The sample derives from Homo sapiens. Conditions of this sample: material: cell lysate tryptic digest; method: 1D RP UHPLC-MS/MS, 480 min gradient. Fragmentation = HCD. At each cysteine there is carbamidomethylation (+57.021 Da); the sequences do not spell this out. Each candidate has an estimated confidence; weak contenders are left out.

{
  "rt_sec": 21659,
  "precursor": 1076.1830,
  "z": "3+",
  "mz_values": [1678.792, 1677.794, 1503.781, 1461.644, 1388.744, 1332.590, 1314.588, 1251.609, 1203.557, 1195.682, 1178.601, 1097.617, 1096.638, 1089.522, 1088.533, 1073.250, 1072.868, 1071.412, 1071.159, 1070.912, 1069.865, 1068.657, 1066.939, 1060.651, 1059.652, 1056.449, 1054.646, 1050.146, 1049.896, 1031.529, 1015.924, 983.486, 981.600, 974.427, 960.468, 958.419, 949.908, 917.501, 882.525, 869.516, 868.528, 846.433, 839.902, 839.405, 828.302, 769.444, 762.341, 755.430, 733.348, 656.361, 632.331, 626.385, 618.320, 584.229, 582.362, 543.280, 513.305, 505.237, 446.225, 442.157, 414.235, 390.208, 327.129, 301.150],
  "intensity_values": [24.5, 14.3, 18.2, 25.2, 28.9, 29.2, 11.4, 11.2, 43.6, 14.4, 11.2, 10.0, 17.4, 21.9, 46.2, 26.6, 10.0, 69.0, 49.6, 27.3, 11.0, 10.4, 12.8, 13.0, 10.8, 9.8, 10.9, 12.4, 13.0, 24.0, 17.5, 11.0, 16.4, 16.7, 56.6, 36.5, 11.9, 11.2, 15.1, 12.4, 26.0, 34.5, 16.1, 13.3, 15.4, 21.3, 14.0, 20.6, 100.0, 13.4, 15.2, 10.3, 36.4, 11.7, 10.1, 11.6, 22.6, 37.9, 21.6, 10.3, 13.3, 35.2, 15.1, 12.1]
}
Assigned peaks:
  390.208 y3 +SQR
  505.237 y4 +D
  618.320 y5 +L
  733.348 y6 +D
  846.433 y7 +I
  960.468 y8 +N
  1031.529 y9 +A
  1088.533 y10 +G
  1203.557 y11 +D
  1332.590 y12 +E
  1461.644 y13 +E
  958.419 y17(2+)
  1015.924 y18(2+) +D
  414.235 b4
  513.305 b5 +V
  626.385 b6 +I
  755.430 b7 +E
  868.528 b8 +L
  981.600 b9 +L
  1096.638 b10 +D
  1195.682 b11 +V
  301.150 y5-17(2+)
  1314.588 y12-18
  949.908 y17-17(2+)
  1056.449 y19-18(2+)
  1503.781 b14-18
  1069.865 prec-18(3+)
  327.129 int. DPN
  442.157 int. DPND
  584.229 int. PNDQE
Best match: LVSNVIELLDVDPNDQEEDGANIDLDSQR picked at isotope +1, very likely, 90%
Modified residues: none; Formula: C134H217N37O55; Theoretical neutral mass: 3224.5321 Da; Intensity explained: 56%; Source protein: 26S proteasome regulatory subunit 6A (PSMC3, P17980); Residues: 89-117; Residues the ladder does not order: L1-N4, P13-Q16, S27-R29